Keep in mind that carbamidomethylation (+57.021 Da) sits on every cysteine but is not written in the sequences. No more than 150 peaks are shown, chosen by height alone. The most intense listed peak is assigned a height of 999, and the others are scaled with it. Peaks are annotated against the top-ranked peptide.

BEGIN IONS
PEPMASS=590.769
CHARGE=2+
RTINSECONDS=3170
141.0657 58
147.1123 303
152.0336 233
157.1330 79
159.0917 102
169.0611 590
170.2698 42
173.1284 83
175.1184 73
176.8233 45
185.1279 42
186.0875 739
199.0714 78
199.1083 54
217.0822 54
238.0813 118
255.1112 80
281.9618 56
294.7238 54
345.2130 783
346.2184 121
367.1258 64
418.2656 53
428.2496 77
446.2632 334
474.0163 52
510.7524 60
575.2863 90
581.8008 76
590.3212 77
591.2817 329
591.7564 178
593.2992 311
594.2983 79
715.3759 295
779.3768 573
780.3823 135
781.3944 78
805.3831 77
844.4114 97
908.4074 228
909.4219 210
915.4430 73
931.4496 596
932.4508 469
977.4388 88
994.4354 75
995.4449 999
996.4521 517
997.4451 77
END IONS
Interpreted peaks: 147.1123 y(1) +K, 345.2130 y(3) +PT, 446.2632 y(4) +T, 593.2992 y(5) +M[Oxidation], 779.3768 y(6) +W, 908.4074 y(7) +E, 995.4449 y(8) +S, 186.0875 b(2) +GQ, 428.2496 y(4)-18, 575.2863 y(5)-18, 715.3759 y(6)-64, 931.4496 y(8)-64, 977.4388 y(8)-18, 169.0611 b(2)-17, 255.1112 b(3)-18, 199.0714 internal-SE-18, 199.1083 internal-TP, 217.0822 internal-SE, 159.0917 immonium W, 346.2184 y(3) iso1, 594.2983 y(5) iso1, 780.3823 y(6) iso1, 932.4508 y(8)-64 iso1, 996.4521 y(8) iso1
Suggested sequence: GQSEWM[Oxidation]TPTK
Chance of being right: 0.99
PTMs: oxidation on M6 | Chemical formula: C50H77N13O18S | Monoisotopic mass: 1179.5230 Da | Share of listed intensity explained: 76% | Bond coverage: 7 of 9 | Protein match: PilZ domain-containing protein (Bd1996, Q6MLL2) | Protein positions: 39-48 | Protein's organism: Bdellovibrio bacteriovorus | Order not fixed by the main ion series: G1-Q2, P8-T9

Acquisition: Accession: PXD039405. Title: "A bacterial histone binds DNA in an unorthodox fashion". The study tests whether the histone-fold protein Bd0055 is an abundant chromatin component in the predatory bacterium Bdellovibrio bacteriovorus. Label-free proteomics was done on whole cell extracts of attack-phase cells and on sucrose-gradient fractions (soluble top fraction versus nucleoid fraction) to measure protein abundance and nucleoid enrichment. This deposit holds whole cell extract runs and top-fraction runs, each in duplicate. Sample conditions: organism: Bdellovibrio bacteriovorus; material: cells; extract: whole cell extract; method: Q Exactive, HCD, 120 min gradient. Proteins were digested with trypsin. Precursors were fragmented using HCD.